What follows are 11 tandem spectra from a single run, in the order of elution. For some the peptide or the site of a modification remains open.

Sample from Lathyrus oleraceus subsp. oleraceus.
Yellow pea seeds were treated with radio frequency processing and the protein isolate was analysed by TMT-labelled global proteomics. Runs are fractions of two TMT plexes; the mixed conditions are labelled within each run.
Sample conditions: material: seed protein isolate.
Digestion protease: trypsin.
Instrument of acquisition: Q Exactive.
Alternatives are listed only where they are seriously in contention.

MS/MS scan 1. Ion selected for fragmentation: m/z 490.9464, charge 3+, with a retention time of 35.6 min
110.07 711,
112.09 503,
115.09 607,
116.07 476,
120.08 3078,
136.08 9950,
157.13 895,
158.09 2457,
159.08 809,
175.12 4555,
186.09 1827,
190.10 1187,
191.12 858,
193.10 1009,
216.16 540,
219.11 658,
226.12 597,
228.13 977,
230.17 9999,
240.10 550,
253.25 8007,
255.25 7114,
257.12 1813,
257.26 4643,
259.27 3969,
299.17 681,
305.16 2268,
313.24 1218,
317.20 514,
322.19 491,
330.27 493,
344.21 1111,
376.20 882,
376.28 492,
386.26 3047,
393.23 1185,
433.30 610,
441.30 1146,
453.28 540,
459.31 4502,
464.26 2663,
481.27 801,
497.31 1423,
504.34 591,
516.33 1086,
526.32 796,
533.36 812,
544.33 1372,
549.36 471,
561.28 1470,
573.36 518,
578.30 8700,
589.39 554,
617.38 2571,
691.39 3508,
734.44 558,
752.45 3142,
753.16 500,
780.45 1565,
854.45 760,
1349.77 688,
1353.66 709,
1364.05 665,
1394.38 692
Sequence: TK(+229.16)TGYINAAFR
Assignment confidence: 99%
Close rivals: none in contention
Order not fixed by the main ion series: T1-K2, T3-G4
Peak annotations:
175.12,y1
322.19,y2
393.23,y3
464.26,y4
578.30,y5
691.39,y6
854.45,y7
459.31,b2
617.38,b4
780.45,b5
158.09,y1-NH3
305.16,y2-NH3
376.20,y3-NH3
561.28,y5-NH3
441.30,b2-H2O
589.39,a4
752.45,a5
159.08,internal TG
186.09,internal NA
191.12,internal AF-CO
219.11,internal AF
228.13,internal IN
257.12,internal NAA
299.17,internal INA
516.33,internal K(+229.16)TG
112.09,imm(R-NH3)
120.08,imm(F)
136.08,imm(Y)
230.17,whole tag

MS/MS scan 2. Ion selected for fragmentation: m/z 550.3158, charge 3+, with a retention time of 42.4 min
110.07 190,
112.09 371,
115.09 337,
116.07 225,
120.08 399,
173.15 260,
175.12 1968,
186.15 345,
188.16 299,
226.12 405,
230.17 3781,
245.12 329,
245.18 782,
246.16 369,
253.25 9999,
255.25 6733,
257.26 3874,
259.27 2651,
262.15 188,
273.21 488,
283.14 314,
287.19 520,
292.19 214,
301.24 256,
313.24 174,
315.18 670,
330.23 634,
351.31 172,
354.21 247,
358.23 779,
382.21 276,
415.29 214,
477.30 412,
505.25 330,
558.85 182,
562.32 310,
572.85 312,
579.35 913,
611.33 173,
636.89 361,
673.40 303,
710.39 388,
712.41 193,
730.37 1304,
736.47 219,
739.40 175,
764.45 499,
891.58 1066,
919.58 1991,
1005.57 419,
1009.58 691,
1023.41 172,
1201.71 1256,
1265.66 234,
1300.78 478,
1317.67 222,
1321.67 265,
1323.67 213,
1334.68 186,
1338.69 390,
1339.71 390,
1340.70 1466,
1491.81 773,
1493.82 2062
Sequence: [+229.1629]-GAFGK[+229.1629]PQGVCAR
Assignment confidence: 90%
Close rivals: none in contention
Peak annotations:
175.12,y1
246.16,y2
505.25,y5
730.37,y7
287.19,b1
358.23,b2
562.32,b4
919.58,b5
572.85,b7++
1201.71,b8
1300.78,b9
330.23,a2
477.30,a3
891.58,a5
112.09,imm(R-NH3)
120.08,imm(F)
230.17,whole tag

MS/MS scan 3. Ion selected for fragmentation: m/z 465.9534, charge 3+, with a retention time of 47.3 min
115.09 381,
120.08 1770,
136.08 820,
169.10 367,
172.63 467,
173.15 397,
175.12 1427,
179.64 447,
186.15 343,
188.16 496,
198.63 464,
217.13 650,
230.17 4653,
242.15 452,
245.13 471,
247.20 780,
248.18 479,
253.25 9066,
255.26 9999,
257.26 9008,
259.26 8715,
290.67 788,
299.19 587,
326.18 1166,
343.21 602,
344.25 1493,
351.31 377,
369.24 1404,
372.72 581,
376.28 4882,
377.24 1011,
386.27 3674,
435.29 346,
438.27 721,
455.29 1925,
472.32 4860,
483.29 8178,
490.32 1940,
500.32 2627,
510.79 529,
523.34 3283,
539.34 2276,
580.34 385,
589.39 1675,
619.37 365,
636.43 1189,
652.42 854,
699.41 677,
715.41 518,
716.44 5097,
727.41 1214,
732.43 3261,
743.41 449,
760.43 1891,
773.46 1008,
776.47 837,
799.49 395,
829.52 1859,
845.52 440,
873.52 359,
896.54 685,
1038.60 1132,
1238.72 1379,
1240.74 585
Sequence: unidentified

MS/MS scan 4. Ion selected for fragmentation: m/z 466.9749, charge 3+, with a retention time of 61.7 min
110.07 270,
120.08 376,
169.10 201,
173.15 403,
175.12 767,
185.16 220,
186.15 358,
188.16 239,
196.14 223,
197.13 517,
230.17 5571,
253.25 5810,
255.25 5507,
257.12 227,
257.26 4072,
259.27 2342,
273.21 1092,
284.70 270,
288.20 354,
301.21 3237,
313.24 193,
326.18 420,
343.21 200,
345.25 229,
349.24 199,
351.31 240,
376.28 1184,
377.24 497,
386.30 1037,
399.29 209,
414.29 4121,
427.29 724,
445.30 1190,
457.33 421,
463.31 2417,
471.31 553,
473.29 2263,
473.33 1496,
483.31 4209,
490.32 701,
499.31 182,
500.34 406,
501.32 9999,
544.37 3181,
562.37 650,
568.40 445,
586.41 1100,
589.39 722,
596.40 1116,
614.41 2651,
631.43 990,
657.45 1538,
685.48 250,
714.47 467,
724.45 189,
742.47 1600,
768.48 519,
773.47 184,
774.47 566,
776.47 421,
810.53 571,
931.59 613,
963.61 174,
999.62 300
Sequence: no peptide assigned

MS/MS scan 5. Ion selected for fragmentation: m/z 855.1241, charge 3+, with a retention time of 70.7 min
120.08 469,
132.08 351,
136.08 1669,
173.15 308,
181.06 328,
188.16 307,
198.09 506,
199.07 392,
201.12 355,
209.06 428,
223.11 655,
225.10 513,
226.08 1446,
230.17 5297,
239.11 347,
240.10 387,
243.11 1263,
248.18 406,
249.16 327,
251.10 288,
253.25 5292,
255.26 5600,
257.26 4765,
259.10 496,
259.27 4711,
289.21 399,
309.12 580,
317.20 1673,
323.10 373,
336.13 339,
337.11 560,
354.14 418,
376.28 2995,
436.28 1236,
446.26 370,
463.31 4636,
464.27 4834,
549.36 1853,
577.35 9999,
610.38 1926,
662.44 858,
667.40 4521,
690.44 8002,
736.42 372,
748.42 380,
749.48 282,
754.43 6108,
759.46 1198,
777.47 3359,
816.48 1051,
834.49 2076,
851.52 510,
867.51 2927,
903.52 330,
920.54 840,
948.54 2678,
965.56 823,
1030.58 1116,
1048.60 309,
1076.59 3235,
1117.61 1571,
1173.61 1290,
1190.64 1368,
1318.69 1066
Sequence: (+229.16)-SFLLSGNQNQQSYLSGFSK(+229.16)
Assignment confidence: 99%
Close rivals: none in contention
Order not fixed by the main ion series: none
Peak annotations:
376.28,y1
463.31,y2
610.38,y3
667.40,y4
754.43,y5
867.51,y6
1030.58,y7
1117.61,y8
317.20,b1
464.27,b2
577.35,b3
690.44,b4
777.47,b5
834.49,b6
948.54,b7
1076.59,b8
1190.64,b9
1318.69,b10
736.42,y5-H2O
446.26,b2-H2O
759.46,b5-H2O
816.48,b6-H2O
1173.61,b9-NH3
289.21,a1
436.28,a2
549.36,a3
662.44,a4
749.48,a5
920.54,a7
1048.60,a8
201.12,internal LS
223.11,internal SY-CO
243.11,internal NQ
251.10,internal SY
259.10,internal SGN
120.08,imm(F)
136.08,imm(Y)
230.17,whole tag

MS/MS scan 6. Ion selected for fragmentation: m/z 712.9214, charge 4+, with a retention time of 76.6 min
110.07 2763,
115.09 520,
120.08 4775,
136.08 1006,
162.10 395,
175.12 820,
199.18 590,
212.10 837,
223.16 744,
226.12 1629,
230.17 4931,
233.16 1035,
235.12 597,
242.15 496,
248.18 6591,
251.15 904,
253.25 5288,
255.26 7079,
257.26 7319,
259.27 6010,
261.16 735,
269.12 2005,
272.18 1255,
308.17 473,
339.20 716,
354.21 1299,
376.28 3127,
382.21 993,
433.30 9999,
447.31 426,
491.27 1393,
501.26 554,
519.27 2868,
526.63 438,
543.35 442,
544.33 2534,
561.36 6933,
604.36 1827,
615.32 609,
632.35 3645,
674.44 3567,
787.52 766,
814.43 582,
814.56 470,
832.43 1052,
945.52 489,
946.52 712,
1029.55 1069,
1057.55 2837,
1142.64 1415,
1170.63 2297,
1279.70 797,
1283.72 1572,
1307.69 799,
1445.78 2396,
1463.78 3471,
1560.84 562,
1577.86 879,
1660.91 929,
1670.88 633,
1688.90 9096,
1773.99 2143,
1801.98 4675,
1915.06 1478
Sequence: (+229.16)-PNGLHLPSFSPSPQLIFIIQGK(+229.16)
Assignment confidence: 99%
Close rivals: none in contention
Order not fixed by the main ion series: P1-S10, P11-S12
Peak annotations:
376.28,y1
433.30,y2
561.36,y3
674.44,y4
787.52,y5
1279.70,b10
1463.78,b12
1560.84,b13
1688.90,b14
1801.98,b15
1915.06,b16
543.35,y3-H2O
544.33,y3-NH3
1445.78,b12-H2O
1670.88,b14-H2O
1660.91,a14
1773.99,a15
223.16,internal LH-CO
226.12,internal PQ
233.16,internal IF-CO
242.15,internal QL
251.15,internal LH
261.16,internal IF
308.17,internal GLH
339.20,internal PQL
110.07,imm(H)
120.08,imm(F)
230.17,whole tag

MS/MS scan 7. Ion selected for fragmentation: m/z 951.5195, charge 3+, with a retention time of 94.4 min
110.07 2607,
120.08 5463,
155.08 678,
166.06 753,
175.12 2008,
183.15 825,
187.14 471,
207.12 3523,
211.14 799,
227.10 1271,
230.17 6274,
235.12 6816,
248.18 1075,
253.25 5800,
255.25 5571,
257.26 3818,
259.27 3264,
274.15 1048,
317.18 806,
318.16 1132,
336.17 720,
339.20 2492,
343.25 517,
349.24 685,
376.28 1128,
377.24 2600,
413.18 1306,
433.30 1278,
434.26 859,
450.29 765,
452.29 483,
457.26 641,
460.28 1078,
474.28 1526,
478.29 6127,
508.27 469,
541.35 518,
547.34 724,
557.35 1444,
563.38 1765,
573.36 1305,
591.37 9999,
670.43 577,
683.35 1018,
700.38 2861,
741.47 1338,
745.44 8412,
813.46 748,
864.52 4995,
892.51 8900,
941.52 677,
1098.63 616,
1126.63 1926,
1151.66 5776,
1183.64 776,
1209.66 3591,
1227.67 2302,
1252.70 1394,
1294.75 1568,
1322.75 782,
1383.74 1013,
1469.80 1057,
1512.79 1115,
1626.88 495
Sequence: (+229.16)-FTIPGFPHTIEMTPLQIPEWLR
Assignment confidence: 75%
Close rivals: something else - 25%
Peak annotations:
175.12,y1
474.28,y3
700.38,y5
813.46,y6
941.52,y7
1151.66,y9
1252.70,y10
1383.74,y11
1512.79,y12
377.24,b1
478.29,b2
591.37,b3
745.44,b5
892.51,b6
1126.63,b8
1227.67,b9
1469.80,b11
457.26,y3-NH3
683.35,y5-NH3
460.28,b2-H2O
573.36,b3-H2O
1209.66,b9-H2O
1322.75,b10-H2O
349.24,a1
450.29,a2
563.38,a3
864.52,a6
1098.63,a8
155.08,internal PG
183.15,internal IP-CO
207.12,internal PH-CO
211.14,internal IP
227.10,internal PE
235.12,internal PH
318.16,internal PHT-H2O
336.17,internal PHT
339.20,internal PLQ
413.18,internal PEW
452.29,internal PLQI
110.07,imm(H)
120.08,imm(F)
230.17,whole tag

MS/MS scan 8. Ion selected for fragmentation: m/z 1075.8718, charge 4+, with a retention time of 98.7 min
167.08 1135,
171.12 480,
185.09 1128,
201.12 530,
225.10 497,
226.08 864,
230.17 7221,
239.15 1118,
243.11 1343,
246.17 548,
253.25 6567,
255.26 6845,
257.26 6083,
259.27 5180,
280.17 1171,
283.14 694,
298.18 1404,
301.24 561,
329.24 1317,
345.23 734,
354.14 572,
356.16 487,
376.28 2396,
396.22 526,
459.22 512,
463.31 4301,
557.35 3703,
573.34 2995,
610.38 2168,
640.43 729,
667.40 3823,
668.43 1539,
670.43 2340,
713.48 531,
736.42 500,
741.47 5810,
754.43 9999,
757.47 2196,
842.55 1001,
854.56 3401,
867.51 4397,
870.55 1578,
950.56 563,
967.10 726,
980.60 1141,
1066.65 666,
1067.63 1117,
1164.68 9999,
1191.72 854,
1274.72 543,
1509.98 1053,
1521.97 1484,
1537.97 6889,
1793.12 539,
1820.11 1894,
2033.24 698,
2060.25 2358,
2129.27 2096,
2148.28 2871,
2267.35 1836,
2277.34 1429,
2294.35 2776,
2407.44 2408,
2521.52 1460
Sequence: (+229.16)-VLDLAIPVNK(+229.16)P(+15.99)GQLQSFLLSGTQNQPSLLSGFSK(+229.16)
Assignment confidence: 60%
Close rivals: (+229.16)-VLDLAIP(+15.99)VNK(+229.16)PGQLQSFLLSGTQNQPSLLSGFSK(+229.16) - 5%; something else - 35%
The fragments leave the site open.
Peak annotations (first sequence):
376.28,y1
463.31,y2
610.38,y3
667.40,y4
754.43,y5
867.51,y6
980.60,y7
1067.63,y8
1164.68,y9
329.24,b1
557.35,b3
670.43,b4
741.47,b5
854.56,b6
1521.97,b10
1820.11,b13
967.10,b14++
2148.28,b16
2521.52,b19
736.42,y5-H2O
1274.72,y10-H2O
2277.34,b17-H2O
301.24,a1
713.48,a5
167.08,internal PS-H2O
185.09,internal PS
201.12,internal LS
243.11,internal QN
280.17,internal PSL-H2O
298.18,internal PSL
668.43,internal PVNK(+229.16)
230.17,whole tag

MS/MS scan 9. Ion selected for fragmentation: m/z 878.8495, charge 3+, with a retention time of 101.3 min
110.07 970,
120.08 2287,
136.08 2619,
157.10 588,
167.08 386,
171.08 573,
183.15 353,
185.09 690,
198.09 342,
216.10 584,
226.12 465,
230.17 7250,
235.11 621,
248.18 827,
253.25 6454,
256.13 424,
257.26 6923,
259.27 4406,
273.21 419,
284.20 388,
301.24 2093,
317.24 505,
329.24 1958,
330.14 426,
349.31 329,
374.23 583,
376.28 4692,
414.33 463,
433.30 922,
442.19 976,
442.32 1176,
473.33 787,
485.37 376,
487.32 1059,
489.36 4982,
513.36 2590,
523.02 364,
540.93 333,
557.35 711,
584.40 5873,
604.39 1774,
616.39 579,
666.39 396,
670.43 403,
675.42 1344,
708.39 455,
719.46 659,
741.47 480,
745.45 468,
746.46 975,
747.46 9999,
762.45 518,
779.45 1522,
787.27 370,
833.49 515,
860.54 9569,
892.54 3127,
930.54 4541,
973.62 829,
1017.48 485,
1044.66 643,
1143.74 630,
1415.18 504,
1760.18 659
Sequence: (+229.16)-LGLAYYAQGK(+229.16)YRDAIDK(+229.16) at M+2
Assignment confidence: 85%
Close rivals: something else - 15%
Order not fixed by the main ion series: L1-L3, Y6-K10, Y11-D13, I15-D16
Peak annotations:
376.28,y1
604.39,y3
675.42,y4
513.36,b3
584.40,b4
747.46,b5
762.45,b10++
485.37,a3
719.46,a5
136.08,imm(Y)
230.17,whole tag

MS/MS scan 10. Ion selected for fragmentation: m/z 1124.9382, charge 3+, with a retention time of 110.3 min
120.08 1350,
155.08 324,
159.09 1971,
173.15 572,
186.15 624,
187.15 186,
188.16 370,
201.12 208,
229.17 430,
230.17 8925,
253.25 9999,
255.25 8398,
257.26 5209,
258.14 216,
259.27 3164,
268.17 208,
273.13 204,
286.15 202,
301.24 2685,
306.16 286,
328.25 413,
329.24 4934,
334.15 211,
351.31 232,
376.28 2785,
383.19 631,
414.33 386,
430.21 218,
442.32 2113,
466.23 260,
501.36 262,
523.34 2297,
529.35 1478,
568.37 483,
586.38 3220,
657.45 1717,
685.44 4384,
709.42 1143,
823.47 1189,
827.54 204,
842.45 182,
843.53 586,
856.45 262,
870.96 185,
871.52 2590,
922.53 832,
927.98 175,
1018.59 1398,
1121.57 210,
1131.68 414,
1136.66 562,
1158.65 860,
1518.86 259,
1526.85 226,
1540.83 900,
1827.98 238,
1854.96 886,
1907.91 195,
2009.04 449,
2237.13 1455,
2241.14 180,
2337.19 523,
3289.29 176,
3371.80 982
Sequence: (+229.16)-VLSGVWFLSTGGVEGNPGIDTIVNWFK(+229.16) with a sodium ion in place of a proton (+21.982 Da) (unlocalised)
Assignment confidence: 90%
Close rivals: none in contention
Peak annotations:
376.28,y1
523.34,y2
709.42,y3
823.47,y4
922.53,y5
1136.66,y7
1518.86,y11
1121.57,y19++
329.24,b1
442.32,b2
529.35,b3
586.38,b4
685.44,b5
871.52,b6
1018.59,b7
1131.68,b8
1854.96,b16
2009.04,b18
2237.13,b20
2337.19,y20-H2O
568.37,b4-H2O
301.24,a1
414.33,a2
501.36,a3
657.45,a5
843.53,a6
155.08,internal PG
201.12,internal LS
258.14,internal LSG
268.17,internal PGI
306.16,internal WF-CO
334.15,internal WF
383.19,internal PGID
430.21,internal SGVW
120.08,imm(F)
159.09,imm(W)
230.17,whole tag

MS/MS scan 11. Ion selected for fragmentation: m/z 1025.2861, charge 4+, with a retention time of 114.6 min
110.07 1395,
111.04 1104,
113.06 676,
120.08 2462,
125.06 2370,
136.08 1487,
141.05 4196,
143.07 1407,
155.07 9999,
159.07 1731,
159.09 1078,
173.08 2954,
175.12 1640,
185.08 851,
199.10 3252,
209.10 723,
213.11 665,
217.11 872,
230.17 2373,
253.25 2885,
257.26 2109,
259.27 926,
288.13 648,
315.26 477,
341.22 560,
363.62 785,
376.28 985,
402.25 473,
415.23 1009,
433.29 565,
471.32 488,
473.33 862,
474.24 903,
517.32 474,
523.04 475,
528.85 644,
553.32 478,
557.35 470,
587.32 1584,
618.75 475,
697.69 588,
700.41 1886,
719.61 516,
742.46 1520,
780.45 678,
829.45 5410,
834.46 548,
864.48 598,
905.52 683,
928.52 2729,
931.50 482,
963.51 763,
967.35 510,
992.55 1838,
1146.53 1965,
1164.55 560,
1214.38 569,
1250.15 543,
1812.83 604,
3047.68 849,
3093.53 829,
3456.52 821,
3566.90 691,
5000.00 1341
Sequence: [+229.1629]-EDLIEVC[+45.9877]SIVIWTASALHAAVNFGQYSYGGLILNR
Assignment confidence: 90%
Close rivals: none in contention
Peak annotations:
175.12,y1
402.25,y3
742.46,y7
905.52,y8
992.55,y9
474.24,b2
587.32,b3
700.41,b4
829.45,b5
928.52,b6
1164.55,b8
1146.53,b8-H2O
341.22,internal ILN
110.07,imm(H)
120.08,imm(F)
136.08,imm(Y)
159.09,imm(W)
230.17,whole tag